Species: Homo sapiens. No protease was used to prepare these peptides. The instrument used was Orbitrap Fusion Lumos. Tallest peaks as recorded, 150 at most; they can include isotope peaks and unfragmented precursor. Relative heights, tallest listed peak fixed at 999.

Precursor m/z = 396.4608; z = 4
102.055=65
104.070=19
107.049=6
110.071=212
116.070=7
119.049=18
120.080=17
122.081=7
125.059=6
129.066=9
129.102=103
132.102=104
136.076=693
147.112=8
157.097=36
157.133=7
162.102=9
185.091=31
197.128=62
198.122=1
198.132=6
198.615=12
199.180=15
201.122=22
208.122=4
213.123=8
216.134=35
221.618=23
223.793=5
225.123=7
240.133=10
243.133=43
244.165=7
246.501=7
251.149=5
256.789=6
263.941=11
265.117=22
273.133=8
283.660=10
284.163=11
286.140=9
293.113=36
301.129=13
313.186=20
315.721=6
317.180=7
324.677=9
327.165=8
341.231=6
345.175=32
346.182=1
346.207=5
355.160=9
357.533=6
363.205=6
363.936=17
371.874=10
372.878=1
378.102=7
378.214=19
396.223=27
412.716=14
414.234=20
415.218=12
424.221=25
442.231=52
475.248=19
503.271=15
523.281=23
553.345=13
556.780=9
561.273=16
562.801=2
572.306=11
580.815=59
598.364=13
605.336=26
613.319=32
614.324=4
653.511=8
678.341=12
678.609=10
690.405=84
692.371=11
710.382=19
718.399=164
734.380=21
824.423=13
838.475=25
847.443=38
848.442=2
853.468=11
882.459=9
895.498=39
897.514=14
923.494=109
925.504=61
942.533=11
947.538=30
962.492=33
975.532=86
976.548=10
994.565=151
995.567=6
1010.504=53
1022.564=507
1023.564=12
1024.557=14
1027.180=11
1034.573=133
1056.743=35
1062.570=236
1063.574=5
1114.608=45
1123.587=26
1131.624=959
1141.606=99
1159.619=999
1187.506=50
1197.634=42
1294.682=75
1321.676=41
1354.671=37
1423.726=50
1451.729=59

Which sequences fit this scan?
PSKEPERVVHYEI
Reliability: near certain, 99%
Close rivals: none in contention

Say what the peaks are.
132.102 = y1; 561.273 = y4; 1141.606 = y9; 424.221 = y10+++; 185.091 = b2; 313.186 = b3; 157.097 = b3++; 442.231 = b4; 221.618 = b4++; 824.423 = b7; 412.716 = b7++; 923.494 = b8; 1022.564 = b9; 1159.619 = b10; 1451.729 = b12; 243.133 = y2-H2O; 1123.587 = y9-H2O; 734.380 = y12-H2O++; 503.271 = b9-NH3++; 414.234 = a4; 895.498 = a8; 994.565 = a9; 1131.624 = a10; 1423.726 = a12; 198.122 = internal-SK-H2O; 216.134 = internal-SK; 265.117 = internal-YE-CO; 273.133 = internal-HY-CO; 293.113 = internal-YE; 301.129 = internal-HY; 327.165 = internal-SKE-H2O; 345.175 = internal-SKE; 718.399 = internal-PERVVH; 102.055 = imm. E; 110.071 = imm. H; 136.076 = imm. Y; 995.567 = a9 iso1; 1023.564 = b9 iso1